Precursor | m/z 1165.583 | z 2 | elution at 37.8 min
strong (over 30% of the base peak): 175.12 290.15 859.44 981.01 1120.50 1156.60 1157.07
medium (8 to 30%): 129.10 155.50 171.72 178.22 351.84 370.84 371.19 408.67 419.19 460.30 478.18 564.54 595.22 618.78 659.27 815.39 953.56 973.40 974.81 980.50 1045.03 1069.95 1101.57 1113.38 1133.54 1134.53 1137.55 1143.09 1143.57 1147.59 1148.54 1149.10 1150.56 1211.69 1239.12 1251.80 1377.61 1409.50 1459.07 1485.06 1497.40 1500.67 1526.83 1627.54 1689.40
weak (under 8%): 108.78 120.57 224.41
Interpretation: IQELERALSAVSTQQQEEDR
Assignment confidence: 90%
Competing matches: nothing close
PTMs: none | Molecular formula: C95H160N30O38 | Theoretical neutral mass: 2329.1510 Da
Fragment annotation:
- 175.12: y1+
- 1157.07: parent-NH3++
- 1156.60: parent-H2O++
- 859.44: y15++
- 981.01: y17++ iso1
- 290.15: y2+
- 1120.50: y9+
- 1377.61: y12+
- 980.50: y17++
- 371.19: b3+
- 1526.83: b14+
- 953.56: b8+
- 419.19: y3+
- 1045.03: y18++
- 659.27: y5-NH3+

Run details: Sample details: run type: standard. Dissociation method: HCD. The peptides are synthetic standards.